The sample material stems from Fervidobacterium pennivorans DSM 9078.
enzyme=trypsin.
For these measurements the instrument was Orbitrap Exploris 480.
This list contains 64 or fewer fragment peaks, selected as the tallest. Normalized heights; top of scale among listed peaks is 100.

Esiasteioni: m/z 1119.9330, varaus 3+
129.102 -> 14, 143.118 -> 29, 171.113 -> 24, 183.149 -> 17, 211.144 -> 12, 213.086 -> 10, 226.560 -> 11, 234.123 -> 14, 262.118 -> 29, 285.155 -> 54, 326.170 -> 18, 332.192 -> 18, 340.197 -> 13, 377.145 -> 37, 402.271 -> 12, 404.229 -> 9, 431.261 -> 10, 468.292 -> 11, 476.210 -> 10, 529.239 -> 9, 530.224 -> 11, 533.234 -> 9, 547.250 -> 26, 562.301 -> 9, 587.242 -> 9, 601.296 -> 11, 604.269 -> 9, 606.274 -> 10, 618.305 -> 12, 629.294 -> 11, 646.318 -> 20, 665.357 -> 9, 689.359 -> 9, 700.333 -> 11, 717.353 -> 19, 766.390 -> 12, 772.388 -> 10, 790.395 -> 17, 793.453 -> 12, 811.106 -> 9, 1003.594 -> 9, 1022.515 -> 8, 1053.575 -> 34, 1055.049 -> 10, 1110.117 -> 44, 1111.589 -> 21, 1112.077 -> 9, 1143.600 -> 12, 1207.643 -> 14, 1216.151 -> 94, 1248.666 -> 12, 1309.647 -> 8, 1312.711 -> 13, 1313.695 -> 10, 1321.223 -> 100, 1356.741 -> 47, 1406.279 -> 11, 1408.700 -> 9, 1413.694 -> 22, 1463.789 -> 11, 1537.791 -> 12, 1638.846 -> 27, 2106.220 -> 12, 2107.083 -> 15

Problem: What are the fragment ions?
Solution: 332.19: y3 +NAK, 431.26: y4 +V, 562.30: y5 +M, 766.39: y7 +GF, 1022.52: y10 +GAQ, 1413.69: y13 +PFF, 1638.85: y15 +PK, 1053.58: y20^2+, 1110.12: y21^2+ +L, 1216.15: y23^2+ +PD, 1321.22: y25^2+ +PI, 1356.74: y26^2+ +A, 1406.28: y27^2+ +V, 1463.79: y28^2+ +D, 171.11: b2 +GI, 285.16: b3 +N, 547.25: b5 +FD, 646.32: b6 +V, 717.35: b7 +A, 129.10: y1-H2O, 1207.64: y23-NH3^2+, 1312.71: y25-NH3^2+, 529.24: b5-H2O, 530.22: b5-NH3, 629.29: b6-NH3, 700.33: b7-NH3, 143.12: a2, 689.36: a7, 183.15: internal-PI-CO, 211.14: internal-PI, 213.09: internal-PD, 234.12: internal-NF-CO, 262.12: internal-NF, 326.17: internal-IPD, 340.20: internal-PGGK, 377.15: internal-NFD, 468.29: internal-PGGKK, 476.21: internal-NFDV

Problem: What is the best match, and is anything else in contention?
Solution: GINFDVAPIPDLPGGKKPKPFFGAQGFMVNAK (0.99)

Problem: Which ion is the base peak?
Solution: It is y25^2+ at m/z 1321.223: the last 25 residues (PIPDLPGGKKPKPFFGAQGFMVNAK), charge 2+.

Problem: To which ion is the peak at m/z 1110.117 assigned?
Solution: mz=1110.117; ion=y21^2+; description=the last 21 residues (LPGGKKPKPFFGAQGFMVNAK), charge 2+